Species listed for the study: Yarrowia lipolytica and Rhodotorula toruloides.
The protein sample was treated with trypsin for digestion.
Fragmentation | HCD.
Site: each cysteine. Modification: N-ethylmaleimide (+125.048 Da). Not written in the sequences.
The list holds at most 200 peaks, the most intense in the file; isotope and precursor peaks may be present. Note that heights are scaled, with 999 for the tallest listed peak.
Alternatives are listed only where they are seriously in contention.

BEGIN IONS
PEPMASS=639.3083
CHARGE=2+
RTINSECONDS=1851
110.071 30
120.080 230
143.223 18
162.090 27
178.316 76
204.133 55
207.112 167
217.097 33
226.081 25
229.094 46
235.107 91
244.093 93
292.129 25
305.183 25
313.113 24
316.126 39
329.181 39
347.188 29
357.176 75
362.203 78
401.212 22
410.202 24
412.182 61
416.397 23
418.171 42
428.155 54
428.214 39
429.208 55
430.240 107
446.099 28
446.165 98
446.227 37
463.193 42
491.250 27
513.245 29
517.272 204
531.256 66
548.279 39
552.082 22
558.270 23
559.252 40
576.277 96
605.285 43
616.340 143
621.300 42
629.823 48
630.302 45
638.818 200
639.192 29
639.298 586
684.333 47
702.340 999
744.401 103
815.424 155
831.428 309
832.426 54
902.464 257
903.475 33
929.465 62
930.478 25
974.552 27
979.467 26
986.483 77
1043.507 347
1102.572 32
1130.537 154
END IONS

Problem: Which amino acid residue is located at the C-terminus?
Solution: Lysine, i.e. K.

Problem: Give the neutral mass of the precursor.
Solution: 1276.602 Da, from (m/z − 1.00728) × 2.

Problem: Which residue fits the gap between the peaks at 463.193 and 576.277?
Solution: They sit 113.084 apart, and that matches leucine or isoleucine (L/I) (residue mass 113.084).

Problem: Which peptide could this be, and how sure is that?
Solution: FSGGNLPNEGTGK
Probability correct: 0.99

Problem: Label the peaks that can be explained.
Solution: {"120.08": "imm F", "204.13": "y2", "207.11": "a2", "217.10": "b2-H2O", "226.08": "int. NE-H2O", "229.09": "int. GGN", "235.11": "b2", "244.09": "int. NE", "292.13": "b3", "305.18": "y3", "316.13": "int. SGGN", "362.20": "y4", "446.17": "b5-NH3", "463.19": "b5", "491.25": "y5", "513.25": "y11-H2O^2", "548.28": "a6", "558.27": "b6-H2O", "559.25": "b6-NH3", "576.28": "b6", "605.29": "y6", "630.30": "prec-H2O^2", "684.33": "y7-H2O", "702.34": "y7", "815.42": "y8", "929.47": "y9", "986.48": "y10", "1043.51": "y11", "1130.54": "y12"}

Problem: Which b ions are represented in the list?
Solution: b2, b3, b5 and b6.